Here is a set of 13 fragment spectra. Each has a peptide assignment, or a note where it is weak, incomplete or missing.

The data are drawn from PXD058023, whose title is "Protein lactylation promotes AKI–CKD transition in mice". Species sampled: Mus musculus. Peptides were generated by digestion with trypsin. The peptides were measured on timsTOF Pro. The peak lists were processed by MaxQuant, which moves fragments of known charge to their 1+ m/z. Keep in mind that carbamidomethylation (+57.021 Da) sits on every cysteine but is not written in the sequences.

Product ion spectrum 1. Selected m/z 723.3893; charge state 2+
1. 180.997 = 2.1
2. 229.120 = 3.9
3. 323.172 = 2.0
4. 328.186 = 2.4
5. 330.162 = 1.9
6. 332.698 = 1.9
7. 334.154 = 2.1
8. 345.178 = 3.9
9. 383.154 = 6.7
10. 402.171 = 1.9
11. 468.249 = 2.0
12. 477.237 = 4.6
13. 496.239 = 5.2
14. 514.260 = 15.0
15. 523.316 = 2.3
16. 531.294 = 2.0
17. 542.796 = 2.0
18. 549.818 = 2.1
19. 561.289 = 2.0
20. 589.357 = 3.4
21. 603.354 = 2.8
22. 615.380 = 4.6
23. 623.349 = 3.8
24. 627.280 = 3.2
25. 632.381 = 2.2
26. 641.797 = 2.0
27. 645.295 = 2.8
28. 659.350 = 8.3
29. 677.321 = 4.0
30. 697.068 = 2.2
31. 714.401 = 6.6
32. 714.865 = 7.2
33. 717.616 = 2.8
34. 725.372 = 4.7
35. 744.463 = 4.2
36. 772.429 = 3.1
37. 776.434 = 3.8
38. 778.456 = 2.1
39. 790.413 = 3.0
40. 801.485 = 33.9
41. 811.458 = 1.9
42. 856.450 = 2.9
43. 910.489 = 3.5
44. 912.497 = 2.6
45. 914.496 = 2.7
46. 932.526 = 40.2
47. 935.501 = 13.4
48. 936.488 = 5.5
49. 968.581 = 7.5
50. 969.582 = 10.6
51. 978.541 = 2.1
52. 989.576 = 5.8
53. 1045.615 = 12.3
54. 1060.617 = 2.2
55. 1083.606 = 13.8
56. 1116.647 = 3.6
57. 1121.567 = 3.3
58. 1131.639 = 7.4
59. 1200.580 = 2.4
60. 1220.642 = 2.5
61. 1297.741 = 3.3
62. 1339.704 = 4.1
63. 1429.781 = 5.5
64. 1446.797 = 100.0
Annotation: y5 = 744.463 | y6 +G = 801.485 | y7 +M = 932.526 | y8 +I = 1045.615 | y9 +A = 1116.647 | y10++ +E = 623.349 | b6 = 645.295 | y9-H2O++ = 549.818 | b4-H2O = 383.154 | b5-H2O = 496.239 | b6-H2O = 627.280
Best hit: EAEAIMGLK(hib)ELR
How sure: 80%

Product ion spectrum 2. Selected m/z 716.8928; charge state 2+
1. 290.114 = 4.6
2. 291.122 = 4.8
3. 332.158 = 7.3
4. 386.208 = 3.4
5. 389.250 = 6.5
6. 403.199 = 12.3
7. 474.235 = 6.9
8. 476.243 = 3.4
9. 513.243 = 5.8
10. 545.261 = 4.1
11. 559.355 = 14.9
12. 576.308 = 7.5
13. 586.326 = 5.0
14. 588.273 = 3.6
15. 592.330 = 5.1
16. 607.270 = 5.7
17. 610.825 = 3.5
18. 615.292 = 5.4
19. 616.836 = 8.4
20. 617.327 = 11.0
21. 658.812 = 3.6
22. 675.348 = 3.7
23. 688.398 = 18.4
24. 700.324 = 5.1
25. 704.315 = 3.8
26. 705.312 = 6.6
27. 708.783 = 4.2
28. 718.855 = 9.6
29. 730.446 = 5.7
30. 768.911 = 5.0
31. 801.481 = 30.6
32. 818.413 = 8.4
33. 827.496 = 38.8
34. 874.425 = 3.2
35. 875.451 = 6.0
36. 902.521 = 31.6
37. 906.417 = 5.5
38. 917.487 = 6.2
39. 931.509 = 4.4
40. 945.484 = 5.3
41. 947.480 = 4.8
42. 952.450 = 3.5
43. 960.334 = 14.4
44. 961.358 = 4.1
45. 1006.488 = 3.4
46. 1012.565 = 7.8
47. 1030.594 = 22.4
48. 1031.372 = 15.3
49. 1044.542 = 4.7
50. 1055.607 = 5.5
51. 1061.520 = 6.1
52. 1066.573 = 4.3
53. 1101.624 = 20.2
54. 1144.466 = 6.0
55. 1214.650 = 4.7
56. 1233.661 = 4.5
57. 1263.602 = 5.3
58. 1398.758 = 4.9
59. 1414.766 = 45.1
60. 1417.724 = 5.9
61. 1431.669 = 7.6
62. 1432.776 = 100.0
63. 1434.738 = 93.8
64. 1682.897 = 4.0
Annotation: y2 +K(hib)R = 389.250 | y4 +AV = 559.355 | y5 +E = 688.398 | y6 +L = 801.481 | y7 +T = 902.521 | y8 +Q = 1030.594 | y9 +A = 1101.624 | y10++ +M = 616.836 | b3 +SLM = 332.158 | b4 +A = 403.199 | b8 = 874.425 | b9 +A = 945.484 | b10 +V = 1044.542 | y8-H2O = 1012.565 | y10-H2O = 1214.650 | b5-H2O = 513.243 | b6-NH3 = 615.292 | precursor = 1432.776
Best hit: SLMAQTLEAVK(hib)R
How sure: 90%
From protein: Small ribosomal subunit protein uS7m (Mrps7, Q80X85)
Order taken from the database: S1-L2, K11-R12

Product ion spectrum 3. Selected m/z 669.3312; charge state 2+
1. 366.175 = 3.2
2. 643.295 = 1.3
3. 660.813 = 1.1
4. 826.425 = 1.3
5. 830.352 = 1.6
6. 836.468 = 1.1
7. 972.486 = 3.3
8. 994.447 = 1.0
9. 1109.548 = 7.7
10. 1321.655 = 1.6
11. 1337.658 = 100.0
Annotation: y7 = 972.486 | y8 +H = 1109.548 | b3 +DLH = 366.175 | b7 = 830.352 | precursor-NH3++ = 660.813 | precursor = 1337.658
Best hit: DLHFEGMFK(hib)K
How sure: 35%

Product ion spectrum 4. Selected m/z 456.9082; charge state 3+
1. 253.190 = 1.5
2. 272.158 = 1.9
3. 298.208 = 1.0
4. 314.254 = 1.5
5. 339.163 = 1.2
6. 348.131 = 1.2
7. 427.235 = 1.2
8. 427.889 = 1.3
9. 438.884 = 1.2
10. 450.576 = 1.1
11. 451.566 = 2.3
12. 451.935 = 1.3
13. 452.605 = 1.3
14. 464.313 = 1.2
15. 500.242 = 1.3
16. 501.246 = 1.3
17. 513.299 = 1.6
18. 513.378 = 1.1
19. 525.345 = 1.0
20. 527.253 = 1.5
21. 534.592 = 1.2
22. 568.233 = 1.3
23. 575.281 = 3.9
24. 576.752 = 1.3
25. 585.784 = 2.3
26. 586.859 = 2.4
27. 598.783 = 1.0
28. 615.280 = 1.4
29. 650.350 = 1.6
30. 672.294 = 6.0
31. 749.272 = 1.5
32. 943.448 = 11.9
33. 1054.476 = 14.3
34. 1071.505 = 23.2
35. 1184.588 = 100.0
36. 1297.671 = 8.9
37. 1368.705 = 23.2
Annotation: y4 = 500.242 | y6 +GD = 672.294 | y8 +GK(hib) = 943.448 | y9 +Q = 1071.505 | y10 +L = 1184.588 | y11 +L = 1297.671 | b3 +ALL = 298.208 | y9-NH3 = 1054.476 | y9-H2O++ = 527.253 | precursor = 1368.705 | internal-GK(hib) = 272.158 | internal-LQGK(hib) = 513.299
Best hit: ALLQGK(hib)GDSEHK
How sure: 90%
From protein: Myosin-9 (Myh9, Q8VDD5)
Order taken from the database: G5-K6, G7-D8, S9-K12

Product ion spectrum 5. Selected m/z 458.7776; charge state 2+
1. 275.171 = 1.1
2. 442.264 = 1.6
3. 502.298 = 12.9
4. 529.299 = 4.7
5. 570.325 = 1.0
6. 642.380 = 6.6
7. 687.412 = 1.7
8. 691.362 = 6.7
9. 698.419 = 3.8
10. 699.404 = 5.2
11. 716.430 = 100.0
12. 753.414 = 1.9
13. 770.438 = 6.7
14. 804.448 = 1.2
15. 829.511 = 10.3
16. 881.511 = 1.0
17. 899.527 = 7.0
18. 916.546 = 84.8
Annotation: y2 +QK = 275.171 | y6 = 716.430 | y7 +L = 829.511 | b5 = 529.299 | b6 +L = 642.380 | b7 +Q = 770.438 | y4-NH3 = 442.264 | y5-H2O = 570.325 | y6-H2O = 698.419 | y6-NH3 = 699.404 | b7-NH3 = 753.414 | precursor = 916.546
Best hit: SLKEALQK
How sure: 70%
Not ruled out: SIK(hib)NIQK 20%

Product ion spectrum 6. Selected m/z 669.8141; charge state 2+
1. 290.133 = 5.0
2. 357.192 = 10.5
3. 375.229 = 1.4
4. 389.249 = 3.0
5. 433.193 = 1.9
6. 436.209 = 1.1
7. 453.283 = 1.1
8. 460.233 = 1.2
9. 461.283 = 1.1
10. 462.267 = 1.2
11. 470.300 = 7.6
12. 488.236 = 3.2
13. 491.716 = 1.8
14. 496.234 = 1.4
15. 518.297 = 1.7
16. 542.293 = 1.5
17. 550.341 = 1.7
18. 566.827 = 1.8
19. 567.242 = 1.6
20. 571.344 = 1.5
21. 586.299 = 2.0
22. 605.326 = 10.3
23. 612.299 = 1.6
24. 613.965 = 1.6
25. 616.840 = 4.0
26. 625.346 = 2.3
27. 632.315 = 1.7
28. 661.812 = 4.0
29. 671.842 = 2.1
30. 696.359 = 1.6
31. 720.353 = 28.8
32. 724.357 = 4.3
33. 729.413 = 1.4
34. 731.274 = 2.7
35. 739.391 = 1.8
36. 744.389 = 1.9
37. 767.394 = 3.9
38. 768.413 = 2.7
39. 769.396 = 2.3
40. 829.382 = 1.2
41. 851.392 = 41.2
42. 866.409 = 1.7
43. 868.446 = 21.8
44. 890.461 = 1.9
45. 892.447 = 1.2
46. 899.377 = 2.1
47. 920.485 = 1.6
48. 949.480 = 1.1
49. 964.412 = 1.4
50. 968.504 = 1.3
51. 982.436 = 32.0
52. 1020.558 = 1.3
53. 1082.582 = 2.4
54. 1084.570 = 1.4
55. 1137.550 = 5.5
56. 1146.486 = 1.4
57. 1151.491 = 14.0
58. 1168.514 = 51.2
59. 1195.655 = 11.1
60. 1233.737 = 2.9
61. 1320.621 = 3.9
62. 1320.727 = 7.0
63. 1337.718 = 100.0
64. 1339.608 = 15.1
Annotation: y2 +K(hib)R = 389.249 | y3 +E = 518.297 | y4 +S = 605.326 | y5 +D = 720.353 | y6 +M = 851.392 | y7 +M = 982.436 | y7++ = 491.716 | y8 +W = 1168.514 | b3 +AVW = 357.192 | b4 +M = 488.236 | y7-H2O = 964.412 | y8-NH3 = 1151.491 | b9-H2O = 1146.486
Best hit: AVWMMDSEK(hib)R
How sure: 90%
From protein: E3 ubiquitin-protein ligase NEDD4 (Nedd4, P46935)
Order taken from the database: A1-V2, K9-R10

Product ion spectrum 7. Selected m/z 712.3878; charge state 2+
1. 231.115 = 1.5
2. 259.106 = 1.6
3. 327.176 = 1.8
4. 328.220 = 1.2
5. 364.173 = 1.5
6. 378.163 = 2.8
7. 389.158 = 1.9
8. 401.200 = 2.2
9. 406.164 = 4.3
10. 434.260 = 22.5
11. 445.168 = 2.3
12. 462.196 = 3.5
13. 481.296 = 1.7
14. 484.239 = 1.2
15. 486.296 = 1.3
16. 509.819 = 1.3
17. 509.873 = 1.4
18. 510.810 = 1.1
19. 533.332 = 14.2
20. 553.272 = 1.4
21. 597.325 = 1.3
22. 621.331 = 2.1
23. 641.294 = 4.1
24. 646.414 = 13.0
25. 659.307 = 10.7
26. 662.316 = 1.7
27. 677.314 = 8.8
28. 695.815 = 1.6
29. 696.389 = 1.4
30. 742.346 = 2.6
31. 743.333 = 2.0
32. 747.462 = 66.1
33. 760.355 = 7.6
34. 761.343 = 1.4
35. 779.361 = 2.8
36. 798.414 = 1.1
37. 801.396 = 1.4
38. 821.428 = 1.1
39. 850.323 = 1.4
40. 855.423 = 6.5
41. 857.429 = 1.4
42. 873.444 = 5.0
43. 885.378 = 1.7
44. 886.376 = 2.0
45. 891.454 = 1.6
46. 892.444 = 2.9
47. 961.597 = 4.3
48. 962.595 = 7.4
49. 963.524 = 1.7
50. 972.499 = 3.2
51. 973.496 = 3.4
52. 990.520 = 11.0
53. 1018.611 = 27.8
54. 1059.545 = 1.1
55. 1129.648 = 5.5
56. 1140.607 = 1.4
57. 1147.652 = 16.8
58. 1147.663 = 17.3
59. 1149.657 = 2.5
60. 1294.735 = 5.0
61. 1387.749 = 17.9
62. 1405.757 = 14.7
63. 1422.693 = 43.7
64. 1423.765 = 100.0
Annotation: y4 = 434.260 | y5 +V = 533.332 | y6 +L = 646.414 | y7 +T = 747.462 | y8 +K(hib) = 961.597 | y8++ = 481.296 | y9 +G = 1018.611 | y9++ = 509.819 | y10 +E = 1147.652 | y11 +F = 1294.735 | b3 +EFE = 406.164 | b5 +GK(hib) = 677.314 | b7 +TL = 891.454 | b8 +V = 990.520 | y10-H2O = 1129.648 | b2-H2O = 259.106 | b4-H2O = 445.168 | b5-H2O = 659.307 | b6-H2O = 760.355 | b6-NH3 = 761.343 | b7-H2O = 873.444 | b8-H2O = 972.499 | b8-NH3 = 973.496 | b9-H2O = 1059.545 | a3 = 378.163 | precursor = 1423.765 | internal-GK(hib)TL = 486.296
Best hit: EFEGK(hib)TLVSVTK
How sure: 90%
From protein: Heat shock protein HSP 90-alpha (Hsp90aa1, P07901)
Order taken from the database: S9-K12

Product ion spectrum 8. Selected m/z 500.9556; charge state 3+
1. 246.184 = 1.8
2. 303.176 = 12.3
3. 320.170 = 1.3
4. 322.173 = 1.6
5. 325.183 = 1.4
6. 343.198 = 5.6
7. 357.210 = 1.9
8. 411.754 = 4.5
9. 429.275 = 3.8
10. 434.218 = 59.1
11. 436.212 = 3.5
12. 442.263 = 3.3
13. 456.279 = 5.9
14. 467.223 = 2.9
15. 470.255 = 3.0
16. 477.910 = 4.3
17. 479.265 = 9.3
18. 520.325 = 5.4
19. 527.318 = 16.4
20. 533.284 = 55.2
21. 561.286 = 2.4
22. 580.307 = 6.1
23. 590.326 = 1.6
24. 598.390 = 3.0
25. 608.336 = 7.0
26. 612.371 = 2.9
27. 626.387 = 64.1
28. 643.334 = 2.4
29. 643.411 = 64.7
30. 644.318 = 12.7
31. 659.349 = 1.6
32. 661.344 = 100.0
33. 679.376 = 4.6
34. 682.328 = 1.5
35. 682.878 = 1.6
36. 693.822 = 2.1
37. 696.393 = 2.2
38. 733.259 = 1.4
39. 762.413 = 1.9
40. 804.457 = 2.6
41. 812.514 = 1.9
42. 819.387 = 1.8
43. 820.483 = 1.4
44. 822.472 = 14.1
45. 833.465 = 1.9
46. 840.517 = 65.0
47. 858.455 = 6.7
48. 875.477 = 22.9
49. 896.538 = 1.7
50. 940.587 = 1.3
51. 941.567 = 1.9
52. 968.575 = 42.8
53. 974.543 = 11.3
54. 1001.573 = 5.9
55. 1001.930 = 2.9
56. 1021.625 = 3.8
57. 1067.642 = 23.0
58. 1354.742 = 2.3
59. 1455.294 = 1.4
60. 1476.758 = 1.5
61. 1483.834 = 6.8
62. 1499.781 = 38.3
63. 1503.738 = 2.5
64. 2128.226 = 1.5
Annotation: y3 +AGR = 303.176 | y4 +M = 434.218 | y5 +V = 533.284 | y6 +Q = 661.344 | y7 +K(hib) = 875.477 | y8 +V = 974.543 | b3 +KVE = 357.210 | b4 +V = 456.279 | b5 +A = 527.318 | b6 +V = 626.387 | b7 +K(hib) = 840.517 | b8 +Q = 968.575 | b9 +V = 1067.642 | y6-NH3 = 644.318 | y7-NH3 = 858.455 | y8-NH3++ = 479.265 | y12-H2O = 1354.742 | b7-H2O++ = 411.754 | a6 = 598.390 | internal-K(hib)Q = 343.198 | internal-VK(hib)Q = 442.263
Best hit: KVEVAVK(hib)QVMAGR
How sure: 90%
From protein: Acetoacetyl-CoA synthetase (Aacs, Q9D2R0)
Order taken from the database: K1-E3, A11-R13

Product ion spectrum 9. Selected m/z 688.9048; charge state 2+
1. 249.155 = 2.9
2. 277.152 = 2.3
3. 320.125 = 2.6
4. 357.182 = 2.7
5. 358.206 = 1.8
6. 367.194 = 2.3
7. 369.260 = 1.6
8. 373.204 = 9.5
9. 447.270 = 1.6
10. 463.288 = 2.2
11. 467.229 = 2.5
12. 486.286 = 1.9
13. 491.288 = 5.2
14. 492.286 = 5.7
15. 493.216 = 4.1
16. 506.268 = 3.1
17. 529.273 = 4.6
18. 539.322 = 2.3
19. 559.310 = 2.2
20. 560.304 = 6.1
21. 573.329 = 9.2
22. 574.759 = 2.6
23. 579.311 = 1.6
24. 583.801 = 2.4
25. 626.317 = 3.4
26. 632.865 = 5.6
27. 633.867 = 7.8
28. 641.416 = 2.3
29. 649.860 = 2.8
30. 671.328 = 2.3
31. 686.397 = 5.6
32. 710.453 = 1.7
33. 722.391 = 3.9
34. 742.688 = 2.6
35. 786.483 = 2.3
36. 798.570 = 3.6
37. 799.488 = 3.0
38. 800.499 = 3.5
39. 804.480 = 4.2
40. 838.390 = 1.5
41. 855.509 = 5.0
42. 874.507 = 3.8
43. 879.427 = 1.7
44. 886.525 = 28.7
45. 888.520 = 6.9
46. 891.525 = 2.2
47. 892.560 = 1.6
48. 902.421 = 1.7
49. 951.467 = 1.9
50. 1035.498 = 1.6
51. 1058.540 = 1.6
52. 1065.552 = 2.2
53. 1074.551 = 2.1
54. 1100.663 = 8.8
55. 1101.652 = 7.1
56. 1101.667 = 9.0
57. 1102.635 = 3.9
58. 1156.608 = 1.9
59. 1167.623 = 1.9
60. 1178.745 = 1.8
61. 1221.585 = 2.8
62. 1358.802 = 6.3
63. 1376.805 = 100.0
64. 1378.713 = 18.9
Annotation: y3 +PEK = 373.204 | y4 +L = 486.286 | y5 +S = 573.329 | y6 +L = 686.397 | y7 +L = 799.488 | y8 +S = 886.525 | y9 +K(hib) = 1100.663 | b2 +IY = 277.152 | b3 +K(hib) = 491.288 | b6 +SLL = 804.480 | b7 +S = 891.525 | b9 +LP = 1101.652 | b4-H2O = 560.304 | b6-H2O = 786.483 | b7-NH3 = 874.507 | a3 = 463.288 | precursor = 1376.805 | y9 13C = 1101.667
Best hit: IYK(hib)SLLSLPEK
How sure: 90%
From protein: Cell division cycle and apoptosis regulator protein 1 (Ccar1, Q8CH18)
Order taken from the database: I1-Y2, E10-K11

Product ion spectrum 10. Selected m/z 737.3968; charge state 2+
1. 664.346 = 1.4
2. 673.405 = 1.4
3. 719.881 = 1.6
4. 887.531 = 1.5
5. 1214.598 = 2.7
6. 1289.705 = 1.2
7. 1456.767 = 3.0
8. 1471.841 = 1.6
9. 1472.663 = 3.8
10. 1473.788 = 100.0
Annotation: y5 = 673.405 | y6 +K(hib) = 887.531 | b9 = 1214.598 | b10++ +L = 664.346 | precursor = 1473.788
Best hit: GQYTHK(hib)IYHLK
How sure: 40%

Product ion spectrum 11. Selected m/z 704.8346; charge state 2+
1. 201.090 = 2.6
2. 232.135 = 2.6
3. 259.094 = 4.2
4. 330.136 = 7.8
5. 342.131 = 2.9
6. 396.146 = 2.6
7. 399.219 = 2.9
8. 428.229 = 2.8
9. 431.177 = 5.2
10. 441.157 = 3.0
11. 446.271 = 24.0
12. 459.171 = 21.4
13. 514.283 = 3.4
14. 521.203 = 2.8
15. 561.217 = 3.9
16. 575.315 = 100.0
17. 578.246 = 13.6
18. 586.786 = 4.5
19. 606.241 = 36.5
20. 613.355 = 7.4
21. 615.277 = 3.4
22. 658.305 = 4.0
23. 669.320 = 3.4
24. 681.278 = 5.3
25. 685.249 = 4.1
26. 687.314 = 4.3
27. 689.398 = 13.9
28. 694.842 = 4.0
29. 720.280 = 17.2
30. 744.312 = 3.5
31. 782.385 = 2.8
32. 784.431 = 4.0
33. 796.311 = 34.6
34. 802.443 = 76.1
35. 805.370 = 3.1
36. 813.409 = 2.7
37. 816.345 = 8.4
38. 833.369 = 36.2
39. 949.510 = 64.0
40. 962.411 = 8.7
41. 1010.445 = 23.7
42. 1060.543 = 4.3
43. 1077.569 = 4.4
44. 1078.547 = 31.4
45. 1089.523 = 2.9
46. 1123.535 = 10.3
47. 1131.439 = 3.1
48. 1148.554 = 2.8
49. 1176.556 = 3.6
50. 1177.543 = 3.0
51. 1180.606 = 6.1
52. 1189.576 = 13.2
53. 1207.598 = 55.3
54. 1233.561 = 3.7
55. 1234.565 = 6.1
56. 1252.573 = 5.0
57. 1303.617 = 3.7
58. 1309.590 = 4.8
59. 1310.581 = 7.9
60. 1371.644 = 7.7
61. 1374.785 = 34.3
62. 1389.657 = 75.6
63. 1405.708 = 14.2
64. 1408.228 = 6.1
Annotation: y5 = 681.278 | y6 +D = 796.311 | y7 +K(hib) = 1010.445 | y8 +L = 1123.535 | y9 +E = 1252.573 | y10 +G = 1309.590 | b4 = 399.219 | b5 +K(hib) = 613.355 | b10 = 1234.565
Best hit: VGELK(hib)DDDFER
How sure: 40%

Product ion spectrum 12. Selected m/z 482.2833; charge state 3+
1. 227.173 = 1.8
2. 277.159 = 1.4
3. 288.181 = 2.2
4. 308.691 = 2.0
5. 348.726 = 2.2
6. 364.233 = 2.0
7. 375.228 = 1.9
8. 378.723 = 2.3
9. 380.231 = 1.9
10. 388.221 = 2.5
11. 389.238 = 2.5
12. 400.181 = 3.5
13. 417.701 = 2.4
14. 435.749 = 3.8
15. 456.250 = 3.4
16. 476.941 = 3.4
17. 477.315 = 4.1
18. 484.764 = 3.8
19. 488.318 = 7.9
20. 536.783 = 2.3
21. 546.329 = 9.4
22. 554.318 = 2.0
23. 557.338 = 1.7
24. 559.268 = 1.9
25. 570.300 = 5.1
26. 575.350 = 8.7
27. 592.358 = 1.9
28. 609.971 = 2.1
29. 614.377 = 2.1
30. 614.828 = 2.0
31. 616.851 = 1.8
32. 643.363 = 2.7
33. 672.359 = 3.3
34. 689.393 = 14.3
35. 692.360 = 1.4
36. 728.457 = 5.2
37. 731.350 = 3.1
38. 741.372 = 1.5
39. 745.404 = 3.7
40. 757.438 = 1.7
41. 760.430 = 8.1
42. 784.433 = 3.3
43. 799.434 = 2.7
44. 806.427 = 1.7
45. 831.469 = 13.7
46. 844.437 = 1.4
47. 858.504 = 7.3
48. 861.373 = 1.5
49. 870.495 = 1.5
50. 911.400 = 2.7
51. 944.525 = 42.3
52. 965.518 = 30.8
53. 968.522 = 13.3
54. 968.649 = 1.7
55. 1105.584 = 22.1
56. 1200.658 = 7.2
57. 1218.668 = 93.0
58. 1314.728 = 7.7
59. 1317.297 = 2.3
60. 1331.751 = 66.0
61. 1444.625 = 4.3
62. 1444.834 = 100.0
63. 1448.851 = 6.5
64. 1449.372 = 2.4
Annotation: y3 +VK(hib)R = 488.318 | y4 +S = 575.350 | y4++ = 288.181 | y5 +N = 689.393 | y6 +A = 760.430 | y7 +A = 831.469 | y8 +H = 968.522 | y8++ = 484.764 | y9 +H = 1105.584 | y10 +L = 1218.668 | y11 +L = 1331.751 | b2 +IL = 227.173 | b4 +LH = 477.315 | b5 +H = 614.377 | b8 +AAN = 870.495 | b8++ = 435.749 | y4-H2O = 557.338 | y10-H2O = 1200.658 | y11-NH3 = 1314.728 | precursor = 1444.834 | internal-LLH = 364.233
Best hit: ILLHHAANSVK(hib)R
How sure: 90%
From protein: Succinate-semialdehyde dehydrogenase, mitochondrial (Aldh5a1, Q8BWF0)
Order taken from the database: V10-R12

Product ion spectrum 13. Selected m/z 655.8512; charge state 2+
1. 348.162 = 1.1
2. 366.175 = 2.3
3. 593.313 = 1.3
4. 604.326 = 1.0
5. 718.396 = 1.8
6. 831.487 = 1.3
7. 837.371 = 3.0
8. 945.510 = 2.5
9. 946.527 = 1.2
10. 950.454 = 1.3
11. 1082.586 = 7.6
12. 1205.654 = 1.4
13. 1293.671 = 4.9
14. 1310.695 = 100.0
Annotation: y5 = 718.396 | y6 +L = 831.487 | y7 +N = 945.510 | y8 +H = 1082.586 | b3 +DIH = 366.175 | b5 +NL = 593.313 | b7 +ED = 837.371 | b8 +I = 950.454 | b3-H2O = 348.162 | precursor = 1310.695
Best hit: DIHNLEDIK(hib)K
How sure: 90%
From protein: Laminin subunit gamma-1 (Lamc1, P02468)
Order taken from the database: D1-I2, E6-D7, K9-K10